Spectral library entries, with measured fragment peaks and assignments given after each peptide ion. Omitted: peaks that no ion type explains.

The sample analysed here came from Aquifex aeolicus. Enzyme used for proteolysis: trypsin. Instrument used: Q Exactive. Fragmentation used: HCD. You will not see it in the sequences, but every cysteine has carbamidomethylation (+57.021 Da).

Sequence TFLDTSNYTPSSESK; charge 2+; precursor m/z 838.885
201.124 56 int. LD-CO
217.082 57 int. DT
221.128 996 a2
229.117 120 int. LD
234.145 104 y2
249.123 845 b2
330.165 53 int. LDT
345.178 54 y3-H2O
362.209 82 b3
477.235 155 b4
488.197 60 int. PSSES
537.252 45 y5
616.294 97 y6-H2O
634.305 999 y6
735.351 458 y7
898.415 198 y8
1012.466 262 y9
1081.489 55 y10-H2O
1099.492 404 y10
1183.515 56 y11-NH3
1200.532 262 y11
1315.559 388 y12
1428.653 264 y13
Probability correct: 99%